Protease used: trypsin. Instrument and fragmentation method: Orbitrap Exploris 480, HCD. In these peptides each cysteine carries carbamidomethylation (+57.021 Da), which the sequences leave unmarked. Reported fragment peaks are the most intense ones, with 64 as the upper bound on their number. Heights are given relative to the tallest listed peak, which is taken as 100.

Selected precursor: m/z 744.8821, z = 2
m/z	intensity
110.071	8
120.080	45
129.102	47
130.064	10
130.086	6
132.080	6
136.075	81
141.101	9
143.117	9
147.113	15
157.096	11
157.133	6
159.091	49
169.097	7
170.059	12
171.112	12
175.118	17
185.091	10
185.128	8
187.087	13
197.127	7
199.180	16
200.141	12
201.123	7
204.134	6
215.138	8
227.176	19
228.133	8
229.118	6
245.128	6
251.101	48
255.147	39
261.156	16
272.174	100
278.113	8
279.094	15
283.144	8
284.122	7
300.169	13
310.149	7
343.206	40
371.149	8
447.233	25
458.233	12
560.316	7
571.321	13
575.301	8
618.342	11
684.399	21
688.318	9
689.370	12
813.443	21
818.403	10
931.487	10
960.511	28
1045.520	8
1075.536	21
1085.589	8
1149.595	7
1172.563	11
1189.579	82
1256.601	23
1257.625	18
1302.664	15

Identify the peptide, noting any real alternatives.
WINDFELLDAPR [0.99]

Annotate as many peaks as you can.
- y10, 1189.579
- immonium W, 159.091
- immonium F, 120.080
- y3, 343.206
- y2-NH3, 255.147
- y8, 960.511
- y6, 684.399
- y9, 1075.536
- y7, 813.443
- internal LL, 227.176
- y1, 175.118
- internal LL-CO, 199.180
- y11, 1302.664
- b2, 300.169
- y5, 571.321
- y4, 458.233
- y10-NH3, 1172.563
- internal AP-CO, 141.101
- internal IN, 228.133
- internal LD-CO, 201.123
- internal DAP, 284.122
- internal AP, 169.097
- internal LD, 229.118
Another precursor seems to contribute: DYYNLEEIWGGK [z=2] - y1 147.113, y2 204.134, y3 261.156, b2 279.094, y4 447.233, y5 560.316, y7 818.403, y8 931.487, y9 1045.520